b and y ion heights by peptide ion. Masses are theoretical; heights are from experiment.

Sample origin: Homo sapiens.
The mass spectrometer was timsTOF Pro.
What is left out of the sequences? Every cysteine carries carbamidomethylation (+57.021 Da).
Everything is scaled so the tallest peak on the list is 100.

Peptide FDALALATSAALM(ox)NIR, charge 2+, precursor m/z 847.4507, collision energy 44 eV
* 263.103;32 "b2"
* 334.140;100 "b3"
* 447.224;77 "b4"
* 518.261;16 "b5"
* 549.281;45 "y4"
* 631.345;12 "b6"
* 662.365;36 "y5"
* 702.382;14 "b7"
* 733.403;6 "y6"
* 803.430;18 "b8"
* 804.440;15 "y7"
* 891.472;35 "y8"
* 992.519;36 "y9"
* 1032.536;11 "b11"
* 1063.556;28 "y10"
* 1176.641;20 "y11"
* 1247.678;17 "y12"

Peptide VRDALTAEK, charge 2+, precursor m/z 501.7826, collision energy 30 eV
* 256.177;15 "b2"
* 276.155;39 "y2"
* 347.193;12 "y3"
* 371.204;19 "b3"
* 442.241;51 "b4"
* 448.240;12 "y4"
* 555.325;59 "b5"
* 561.324;9 "y5"
* 632.361;27 "y6"
* 656.373;72 "b6"
* 727.410;100 "b7"
* 747.388;17 "y7"
* 856.452;54 "b8"

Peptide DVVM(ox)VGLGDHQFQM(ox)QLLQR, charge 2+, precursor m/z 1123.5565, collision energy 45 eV
* 314.171;77 "b3"
* 416.262;33 "y3"
* 461.206;40 "b4"
* 529.346;70 "y4"
* 560.275;70 "b5"
* 730.380;18 "b7"
* 787.402;17 "b8"
* 932.498;70 "y7"
* 1039.488;63 "b10"
* 1207.625;100 "y9"
* 1516.733;90 "y12"

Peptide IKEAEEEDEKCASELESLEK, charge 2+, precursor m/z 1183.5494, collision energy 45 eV
* 389.239;68 "y3"
* 476.271;100 "y4"
* 571.309;14 "b5"
* 605.314;69 "y5"
* 934.473;35 "y8"
* 944.421;14 "b8"
* 1165.541;57 "y10"
* 1201.558;36 "b10"

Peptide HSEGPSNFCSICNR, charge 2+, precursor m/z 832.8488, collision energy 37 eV
* 289.162;58 "y2"
* 354.141;24 "b3"
* 411.162;62 "b4"
* 449.193;38 "y3"
* 562.277;53 "y4"
* 649.309;39 "y5"
* 709.290;100 "b7"
* 809.339;63 "y6"
* 856.358;72 "b8"
* 956.408;49 "y7"
* 1016.389;22 "b9"
* 1070.451;23 "y8"
* 1157.483;26 "y9"
* 1254.535;56 "y10"
* 1311.557;12 "y11"
* 1440.599;60 "y12"

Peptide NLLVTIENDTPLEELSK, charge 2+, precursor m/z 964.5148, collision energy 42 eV
* 228.134;42 "b2"
* 234.145;15 "y2"
* 341.218;100 "b3"
* 347.229;40 "y3"
* 440.287;48 "b4"
* 476.271;16 "y4"
* 541.334;52 "b5"
* 605.314;28 "y5"
* 654.419;55 "b6"
* 783.461;6 "b7"
* 815.451;50 "y7"
* 897.504;22 "b8"
* 916.499;37 "y8"
* 1012.531;35 "b9"
* 1031.526;6 "y9"
* 1113.579;36 "b10"
* 1145.568;7 "y10"
* 1210.631;40 "b11"
* 1274.611;15 "y11"
* 1387.695;14 "y12"
* 1488.743;16 "y13"
* 1587.811;36 "y14"

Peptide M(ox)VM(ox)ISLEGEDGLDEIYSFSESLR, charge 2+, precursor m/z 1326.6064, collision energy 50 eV
* 375.235;16 "y3"
* 394.146;100 "b3"
* 504.278;44 "y4"
* 507.231;35 "b4"
* 591.310;94 "y5"
* 594.263;36 "b5"
* 707.347;40 "b6"
* 738.378;15 "y6"
* 825.410;48 "y7"
* 836.389;45 "b7"
* 893.411;15 "b8"
* 988.473;15 "y8"
* 1022.453;24 "b9"
* 1101.557;6 "y9"
* 1137.480;24 "b10"
* 1194.502;19 "b11"
* 1345.627;22 "y11"
* 1515.733;15 "y13"

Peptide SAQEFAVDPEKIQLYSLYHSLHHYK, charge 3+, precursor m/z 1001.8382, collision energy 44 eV
* 287.135;39 "b3"
* 310.176;48 "y2"
* 416.178;50 "b4"
* 447.235;38 "y3"
* 461.238;42 "y7++"
* 563.246;55 "b5"
* 584.294;48 "y4"
* 634.283;38 "b6"
* 642.828;52 "y10++"
* 722.359;52 "b13++"
* 724.359;62 "y11++"
* 733.352;100 "b7"
* 778.901;40 "b14++"
* 780.902;27 "y12++"
* 784.410;34 "y6"
* 844.931;39 "y13++"
* 848.378;42 "b8"
* 860.433;43 "b15++"
* 921.469;44 "y7"
* 1078.568;65 "y17++"
* 1084.532;48 "y8"
* 1110.552;30 "b19++"
* 1136.081;52 "y18++"
* 1154.068;32 "b20++"
* 1185.616;86 "y19++"
* 1210.610;57 "b21++"
* 1221.134;37 "y20++"
* 1294.668;20 "y21++"
* 1359.190;39 "y22++"

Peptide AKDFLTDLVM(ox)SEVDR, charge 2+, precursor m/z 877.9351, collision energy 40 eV
* 315.166;48 "b3"
* 462.235;100 "b4"
* 575.319;52 "b5"
* 605.289;78 "y5"
* 676.366;49 "b6"
* 752.324;33 "y6"
* 791.393;35 "b7"
* 851.393;36 "y7"
* 904.477;96 "b8"
* 964.477;30 "y8"
* 1003.546;42 "b9"
* 1079.504;70 "y9"
* 1180.551;57 "y10"
* 1440.704;35 "y12"
* 1555.731;62 "y13"

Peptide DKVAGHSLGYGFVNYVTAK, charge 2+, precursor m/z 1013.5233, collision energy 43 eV
* 319.198;65 "y3"
* 343.198;100 "b3"
* 414.235;93 "b4"
* 418.266;97 "y4"
* 471.256;38 "b5"
* 608.315;32 "b6"
* 695.347;93 "b7"
* 695.372;56 "y6"
* 794.441;46 "y7"
* 808.431;39 "b8"
* 865.453;97 "b9"
* 998.531;43 "y9"
* 1028.516;14 "b10"
* 1085.537;71 "b11"
* 1218.615;33 "y11"

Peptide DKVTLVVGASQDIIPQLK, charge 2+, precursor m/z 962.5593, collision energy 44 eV
* 260.197;22 "y2"
* 343.198;28 "b3"
* 388.255;16 "y3"
* 444.245;40 "b4"
* 485.308;100 "y4"
* 557.329;27 "b5"
* 598.392;9 "y5"
* 656.398;14 "b6"
* 711.476;21 "y6"
* 755.466;24 "b7"
* 812.488;16 "b8"
* 826.503;3 "y7"
* 883.525;9 "b9"
* 954.562;16 "y8"
* 970.557;4 "b10"
* 1041.594;8 "y9"
* 1112.631;15 "y10"
* 1169.652;21 "y11"
* 1268.721;22 "y12"
* 1367.789;4 "y13"
* 1439.810;9 "b14"
* 1480.873;26 "y14"

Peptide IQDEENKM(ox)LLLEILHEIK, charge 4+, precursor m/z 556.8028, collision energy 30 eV
* 357.177;49 "b3"
* 376.737;76 "y6++"
* 389.239;68 "y3"
* 441.258;57 "y7++"
* 526.298;78 "y4"
* 559.263;60 "b9++"
* 615.262;100 "b5"
* 639.382;95 "y5"
* 672.347;97 "b11++"
* 729.305;24 "b6"
* 752.466;69 "y6"
* 793.411;23 "b13++"
* 857.400;35 "b7"
* 881.509;26 "y7"
* 994.593;58 "y8"
* 1004.435;11 "b8"
* 1117.519;43 "b9"

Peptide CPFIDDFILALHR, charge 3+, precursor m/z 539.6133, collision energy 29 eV
* 312.178;59 "y2"
* 405.159;62 "b3"
* 425.262;100 "y3"
* 496.299;71 "y4"
* 518.243;30 "b4"
* 609.383;89 "y5"
* 633.270;42 "b5"
* 722.467;41 "y6"
* 748.297;55 "b6"
* 895.365;36 "b7"
* 1008.450;43 "b8"
* 1099.589;52 "y9"